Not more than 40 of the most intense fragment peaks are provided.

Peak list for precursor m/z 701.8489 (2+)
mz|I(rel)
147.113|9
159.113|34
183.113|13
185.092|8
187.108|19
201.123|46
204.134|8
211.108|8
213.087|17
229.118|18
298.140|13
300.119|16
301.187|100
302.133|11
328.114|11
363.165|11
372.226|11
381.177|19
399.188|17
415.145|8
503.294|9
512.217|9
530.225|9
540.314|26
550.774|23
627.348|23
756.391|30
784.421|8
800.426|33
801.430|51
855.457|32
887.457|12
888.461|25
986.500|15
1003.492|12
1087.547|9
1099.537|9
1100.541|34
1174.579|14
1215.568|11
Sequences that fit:
1) EVSTMVESPAAPGK (prob. 99%)
Formula: C59H99N15O22S | Calculated mass: 1401.6810 Da | Explained intensity: 53% | Bond coverage: 11 of 13 | Neutral mass: 1401.683 Da | Order not shown by the fragments: E1-V2, P9-A10
Ion assignments:
y1+	147.113
y2+	204.134
y3+	301.187
y4+	372.226
y6+	540.314
y7+	627.348
y8+	756.391
y9+	855.457
y10+	986.500
y11+	1087.547
y12+	1174.579
b2+	229.118
y2-NH3+	187.108
b2-H2O+	211.108
b3-H2O+	298.140
b4-H2O+	399.188
b5-H2O+	530.225
a2+	201.123
int SP	185.092

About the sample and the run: Sample conditions: run type: standard. Precursor fragmentation: HCD. Source: synthetic peptides.